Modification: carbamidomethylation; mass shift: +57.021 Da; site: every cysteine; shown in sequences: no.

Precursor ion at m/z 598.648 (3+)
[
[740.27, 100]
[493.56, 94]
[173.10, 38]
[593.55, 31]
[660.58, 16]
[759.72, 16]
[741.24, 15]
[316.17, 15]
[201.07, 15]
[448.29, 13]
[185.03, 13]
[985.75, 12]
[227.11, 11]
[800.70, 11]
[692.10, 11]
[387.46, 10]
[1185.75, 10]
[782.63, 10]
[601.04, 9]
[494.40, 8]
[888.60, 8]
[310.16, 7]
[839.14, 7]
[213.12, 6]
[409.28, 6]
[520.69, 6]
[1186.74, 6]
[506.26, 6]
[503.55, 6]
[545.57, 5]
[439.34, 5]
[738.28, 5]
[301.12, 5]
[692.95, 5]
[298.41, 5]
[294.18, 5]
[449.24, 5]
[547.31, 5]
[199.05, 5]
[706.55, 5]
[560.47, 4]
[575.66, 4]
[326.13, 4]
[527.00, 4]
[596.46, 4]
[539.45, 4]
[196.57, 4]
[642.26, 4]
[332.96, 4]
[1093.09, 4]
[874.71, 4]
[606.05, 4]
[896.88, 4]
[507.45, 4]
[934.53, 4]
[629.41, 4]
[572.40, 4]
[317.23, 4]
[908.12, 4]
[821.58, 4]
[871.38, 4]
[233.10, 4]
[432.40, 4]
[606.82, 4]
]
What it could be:
* SLDPPVPEADIDLERK [99%]
Chemical formula: C78H128N20O28
Calculated mass: 1792.9207 Da
Matched intensity: 53%
Protein's organism: Methylorubrum extorquens
Stretches of unproven order: S1-L2, P4-V6, E8-A9, D12-L13, E14-K16
Interpreted peaks: a2 (173.10), b2 (201.07), b3 (316.17), y6++ (387.46), y3 (432.40), y13+++ (493.56), y10++ (593.55), y5 (660.58), b7 (706.55), y13++ (740.27), y7 (888.60), y10 (1185.75), y10 isotope (1186.74)

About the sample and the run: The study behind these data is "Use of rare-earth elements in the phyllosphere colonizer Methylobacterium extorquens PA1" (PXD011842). Source organism: Methylorubrum extorquens PA1. Recorded for this sample: strain: PA1; material: bacterial cells. Peptides were generated by digestion with trypsin. The spectra come from Orbitrap Fusion, and fragmentation was by HCD. MS2 resolution: low (0.5 m/z tolerance).